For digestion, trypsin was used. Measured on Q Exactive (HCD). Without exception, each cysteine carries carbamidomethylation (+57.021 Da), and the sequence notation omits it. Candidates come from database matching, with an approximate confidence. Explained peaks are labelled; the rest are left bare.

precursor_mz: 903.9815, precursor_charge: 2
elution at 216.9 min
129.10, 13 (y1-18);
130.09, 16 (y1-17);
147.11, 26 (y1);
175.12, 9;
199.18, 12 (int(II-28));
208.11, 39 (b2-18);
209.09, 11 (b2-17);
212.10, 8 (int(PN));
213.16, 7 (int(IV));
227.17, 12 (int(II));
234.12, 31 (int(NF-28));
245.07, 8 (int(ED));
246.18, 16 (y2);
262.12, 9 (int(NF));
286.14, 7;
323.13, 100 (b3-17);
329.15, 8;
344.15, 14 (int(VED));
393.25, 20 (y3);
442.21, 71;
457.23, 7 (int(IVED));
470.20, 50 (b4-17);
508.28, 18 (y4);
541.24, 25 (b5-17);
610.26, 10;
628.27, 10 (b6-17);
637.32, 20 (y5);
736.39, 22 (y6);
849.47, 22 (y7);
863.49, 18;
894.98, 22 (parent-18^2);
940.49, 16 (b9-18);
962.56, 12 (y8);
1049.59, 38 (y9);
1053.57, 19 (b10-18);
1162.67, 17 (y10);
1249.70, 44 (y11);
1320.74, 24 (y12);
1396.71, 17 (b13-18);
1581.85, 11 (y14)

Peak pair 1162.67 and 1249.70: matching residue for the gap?
Observed difference: 87.03. Matching residue: serine (S). Residue mass: 87.03.

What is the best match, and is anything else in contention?
QPNFASLSIIVEDFVK
Probability: 0.99
Other possibilities: -

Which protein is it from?
Glutamine amidotransferase-like class 1 domain-containing protein 1 (GATD1, H0ZBT8), residues 157 to 172.

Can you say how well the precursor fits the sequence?
Against the calculated m/z of 903.9855, the error is -4.4 ppm.

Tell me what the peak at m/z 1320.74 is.
The peak at m/z 1320.74 is the ion y12, which here means the last 12 residues (ASLSIIVEDFVK), charge 1+.